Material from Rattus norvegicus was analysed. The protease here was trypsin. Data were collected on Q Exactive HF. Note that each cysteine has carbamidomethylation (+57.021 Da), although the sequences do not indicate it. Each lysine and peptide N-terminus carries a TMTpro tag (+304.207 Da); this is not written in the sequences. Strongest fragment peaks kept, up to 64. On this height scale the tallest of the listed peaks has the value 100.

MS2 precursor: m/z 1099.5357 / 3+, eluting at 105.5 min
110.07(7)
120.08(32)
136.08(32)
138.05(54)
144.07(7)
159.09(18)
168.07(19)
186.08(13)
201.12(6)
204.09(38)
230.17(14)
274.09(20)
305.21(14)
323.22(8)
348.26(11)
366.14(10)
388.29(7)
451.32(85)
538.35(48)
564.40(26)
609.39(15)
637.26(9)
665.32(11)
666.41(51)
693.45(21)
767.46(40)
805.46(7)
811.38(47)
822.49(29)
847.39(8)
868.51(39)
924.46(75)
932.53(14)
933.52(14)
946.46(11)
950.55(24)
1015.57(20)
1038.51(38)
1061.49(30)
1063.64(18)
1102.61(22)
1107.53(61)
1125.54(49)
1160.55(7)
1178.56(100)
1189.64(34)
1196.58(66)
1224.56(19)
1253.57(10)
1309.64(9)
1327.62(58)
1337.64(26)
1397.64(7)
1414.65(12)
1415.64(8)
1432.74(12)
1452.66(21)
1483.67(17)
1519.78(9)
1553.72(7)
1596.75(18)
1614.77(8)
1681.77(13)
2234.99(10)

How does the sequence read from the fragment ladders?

Given a precursor m/z of 1099.5357 and a charge of 3+, the neutral mass equals 3295.585 Da.

y ladder, starting at 19.018 for water plus a proton, read from the C-terminus:
y1 451.32: +432.30 = K(+304.21)
y2 538.35: +87.03 = S
y3 609.39: +71.04 = A
y4 666.41: +57.02 = G
y5 767.46: +101.05 = T
y6 868.51: +101.05 = T
y7 1015.57: +147.06 = F
y8 1102.61: +87.04 = S
y9 1189.64: +87.03 = S
y11 1432.74: +243.10 = maybe D + Q, or E + N, or G + W; order not shown
y12 1519.78: +87.04 = S
Step from the final y ion to the whole peptide (MH+): 1776.81 = an open gap

b ions read from the N-terminal end; the starting point is a proton (1.007):
b(n) 811.38: +810.37 = an open gap
b(n) 924.46: +113.08 = L/I
b(n) 1038.51: +114.05 = N
b(n) 1125.54: +87.03 = S
b(n) 1196.58: +71.04 = A
b(n) 1327.62: +131.04 = M
b(n) 1414.65: +87.03 = S
b(n) 1614.77: +200.12 = maybe L/I + S, or T + V; order not shown

b 1614.77 plus y 1519.78 differs from the neutral mass plus two protons by 163.05 = Y

Putting the steps together: <810.37>LNSAMS<200.12>YS<243.10>SSFTTGASK. This is not a full sequence. L = Leu or Ile.

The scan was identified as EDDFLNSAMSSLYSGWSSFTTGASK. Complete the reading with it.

(+304.21)-EDDF weighs 810.372, for the gap of 810.37.
SL weighs 200.116, for the gap of 200.12.
GW weighs 243.101, for the gap of 243.10.
Its calculated mass is 3295.584 Da, and the precursor gives 3295.585.

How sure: 99%
Fragment matches: y1+ (451.32), y2+ (538.35), y3+ (609.39), y4+ (666.41), y5+ (767.46), y6+ (868.51), y7+ (1015.57), y8+ (1102.61), y9+ (1189.64), y11+ (1432.74), y12+ (1519.78), b4+ (811.38), b5+ (924.46), b6+ (1038.51), b7+ (1125.54), b8+ (1196.58), b9+ (1327.62), b10+ (1414.65), b12+ (1614.77), b7-H2O+ (1107.53), b8-H2O+ (1178.56), b11-H2O+ (1483.67), b12-H2O+ (1596.75), internal SL (201.12), imm F (120.08), imm Y (136.08), imm W (159.09), intact tag (305.21)